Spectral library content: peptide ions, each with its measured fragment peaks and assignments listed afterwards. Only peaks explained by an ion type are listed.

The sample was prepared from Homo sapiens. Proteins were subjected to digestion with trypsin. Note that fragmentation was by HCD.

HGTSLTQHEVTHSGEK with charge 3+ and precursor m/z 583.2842
1) 101.072 ... 5 Q immonium
2) 110.072 ... 100 H immonium
3) 129.103 ... 13 y1-H2O
4) 130.087 ... 7 y1-NH3
5) 147.113 ... 14 y1
6) 167.093 ... 8 y3++
7) 195.088 ... 26 b2
8) 239.114 ... 14 internal-TH
9) 290.148 ... 4 b6-H2O++
10) 296.136 ... 5 b3
11) 333.177 ... 6 y3
12) 383.168 ... 3 b4
13) 420.209 ... 13 y4
14) 431.712 ... 19 b8++
15) 496.233 ... 28 b9++
16) 496.252 ... 4 b5
17) 512.247 ... 21 y9++
18) 545.769 ... 5 b10++
19) 557.269 ... 9 y5
20) 567.273 ... 4 y10-H2O++
21) 577.280 ... 48 precursor-H2O+++
22) 577.614 ... 56 precursor-NH3+++
23) 579.288 ... 9 b6-H2O
24) 597.299 ... 6 b6
25) 658.316 ... 17 y6
26) 707.348 ... 10 b7-H2O
27) 725.359 ... 23 b7
28) 757.385 ... 29 y7
29) 777.382 ... 10 y14++
30) 777.884 ... 15 y14++ iso1
31) 796.888 ... 7 y15-H2O++
32) 797.388 ... 8 y15-H2O++ iso1
33) 801.370 ... 9 b15++
34) 805.893 ... 40 y15++
35) 868.418 ... 5 y8-H2O
36) 886.428 ... 28 y8
37) 1023.487 ... 17 y9
Confidence in the match: 99%

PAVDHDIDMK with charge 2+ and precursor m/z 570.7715
1) 104.053 ... 17 M immonium
2) 110.072 ... 41 H immonium
3) 129.102 ... 74 y1-H2O
4) 130.086 ... 44 y1-NH3
5) 141.102 ... 59 a2
6) 147.113 ... 70 y1
7) 169.097 ... 83 b2
8) 201.123 ... 6 internal-DI-CO
9) 229.118 ... 3 internal-DI
10) 253.093 ... 17 internal-DH
11) 260.143 ... 8 y2-H2O
12) 268.166 ... 12 b3
13) 278.153 ... 100 y2
14) 368.120 ... 14 internal-DHD
15) 379.678 ... 4 y6++
16) 383.192 ... 18 b4
17) 393.180 ... 10 y3
18) 423.196 ... 7 b8-H2O++
19) 432.198 ... 24 b8++
20) 437.194 ... 8 y7++
21) 467.188 ... 10 internal-VDHD
22) 481.204 ... 25 internal-DHDI
23) 486.726 ... 11 y8++
24) 492.256 ... 6 a5
25) 506.264 ... 14 y4
26) 520.250 ... 9 b5
27) 522.246 ... 15 y9++
28) 561.765 ... 7 precursor-H2O++
29) 617.268 ... 6 b6-H2O
30) 621.288 ... 13 y5
31) 635.278 ... 29 b6
32) 748.365 ... 10 b7
33) 758.350 ... 28 y6
34) 845.379 ... 8 b8-H2O
35) 863.389 ... 63 b8
36) 873.376 ... 32 y7
37) 972.446 ... 24 y8
38) 994.423 ... 8 b9
39) 1025.479 ... 4 y9-H2O
40) 1043.482 ... 20 y9
Confidence in the match: 99%

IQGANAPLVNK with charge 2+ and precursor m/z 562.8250
1) 101.071 ... 10 Q immonium
2) 129.102 ... 75 y1-H2O
3) 130.086 ... 22 y1-NH3
4) 147.113 ... 45 y1
5) 225.123 ... 31 b2-NH3
6) 242.149 ... 45 b2
7) 261.155 ... 45 y2
8) 299.172 ... 16 b3
9) 310.212 ... 11 internal-PLV
10) 314.144 ... 10 internal-GANA
11) 360.225 ... 20 y3
12) 424.256 ... 8 internal-PLVN
13) 570.360 ... 81 y5
14) 641.397 ... 17 y6
15) 826.478 ... 12 y8
16) 883.499 ... 100 y9
17) 994.529 ... 8 y10-NH3
Confidence in the match: 99%

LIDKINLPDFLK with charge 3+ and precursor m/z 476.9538
1) 120.081 ... 100 F immonium
2) 129.102 ... 95 y1-H2O
3) 130.086 ... 24 y1-NH3
4) 147.113 ... 41 y1
5) 199.180 ... 78 a2
6) 227.175 ... 25 b2
7) 260.197 ... 12 y2
8) 310.177 ... 11 y5++
9) 357.214 ... 16 internal-IDK
10) 360.155 ... 29 internal-PDF
11) 407.265 ... 22 y3
12) 470.299 ... 7 b4
13) 473.240 ... 12 internal-LPDF
14) 522.292 ... 14 y4
15) 544.326 ... 8 y9++
16) 619.345 ... 64 y5
17) 697.420 ... 15 b6
18) 732.428 ... 12 y6
19) 846.473 ... 30 y7
20) 959.557 ... 23 y8
Confidence in the match: 99%

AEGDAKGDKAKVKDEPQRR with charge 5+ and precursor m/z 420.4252
1) 101.071 ... 4 Q immonium
2) 102.055 ... 42 E immonium
3) 112.087 ... 7 R-NH3 immonium
4) 173.092 ... 68 a2
5) 175.119 ... 19 y1
6) 200.139 ... 17 internal-AK
7) 201.087 ... 28 b2
8) 226.118 ... 5 internal-PQ
9) 278.669 ... 73 y4++
10) 334.185 ... 15 y5-H2O++
11) 343.190 ... 100 y5++
12) 372.186 ... 8 internal-GDAK
13) 385.888 ... 6 y9+++
14) 400.705 ... 5 y6++
15) 409.569 ... 6 y10+++
16) 452.265 ... 19 y11+++
17) 452.602 ... 24 y11+++ iso1
18) 464.752 ... 25 y7++
19) 509.618 ... 48 y13+++
20) 514.284 ... 49 y8++
21) 552.314 ... 16 y14+++
22) 556.333 ... 5 y4
23) 575.992 ... 8 y15+++
24) 576.329 ... 16 y15+++ iso1
25) 578.332 ... 25 y9++
26) 613.847 ... 22 y10++
27) 763.931 ... 9 y13++
Confidence in the match: 99%